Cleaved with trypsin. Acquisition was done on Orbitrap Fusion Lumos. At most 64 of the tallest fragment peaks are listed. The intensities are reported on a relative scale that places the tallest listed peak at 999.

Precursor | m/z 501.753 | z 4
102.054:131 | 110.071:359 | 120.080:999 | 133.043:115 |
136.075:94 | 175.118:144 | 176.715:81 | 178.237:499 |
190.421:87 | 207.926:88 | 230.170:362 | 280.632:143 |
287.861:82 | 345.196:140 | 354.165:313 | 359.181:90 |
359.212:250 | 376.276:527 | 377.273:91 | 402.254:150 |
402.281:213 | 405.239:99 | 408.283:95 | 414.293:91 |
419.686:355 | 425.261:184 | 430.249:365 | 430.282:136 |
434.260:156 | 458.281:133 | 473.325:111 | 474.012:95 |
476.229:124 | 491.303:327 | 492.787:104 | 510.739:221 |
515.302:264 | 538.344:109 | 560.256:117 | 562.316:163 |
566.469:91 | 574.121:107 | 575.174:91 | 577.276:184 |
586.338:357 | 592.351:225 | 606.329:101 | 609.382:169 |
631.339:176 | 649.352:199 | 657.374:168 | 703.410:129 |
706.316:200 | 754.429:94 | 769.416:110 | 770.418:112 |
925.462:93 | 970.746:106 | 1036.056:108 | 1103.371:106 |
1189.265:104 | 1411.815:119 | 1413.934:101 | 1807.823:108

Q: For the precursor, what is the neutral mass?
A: 2002.983 Da, the result of (m/z minus 1.00728) times 4.

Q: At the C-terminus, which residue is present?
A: The residue is lysine (K).

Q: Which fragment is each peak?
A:
imm(H): 110.071
imm(F): 120.080
imm(C(cam)): 133.043
intact tag: 230.170
b5(2+): 280.632
b6(2+): 354.165
y1: 376.276
b7(2+): 419.686
b8(2+): 476.229
y2: 491.303
b9-18(2+): 510.739
b5: 560.256
y3: 592.351
y14-17(2+): 925.462

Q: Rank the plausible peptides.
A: HDLGHFMLSC(+57.02)LTTDK(+229.16)
Conf.: almost certain
Alternative assignments: n/a

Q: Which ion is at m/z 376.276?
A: Ion: y1. m/z: 376.276. Corresponds to the last residue (K), charge 1+.

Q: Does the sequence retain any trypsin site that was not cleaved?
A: No site was missed.

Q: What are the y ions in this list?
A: y1, y2 and y3.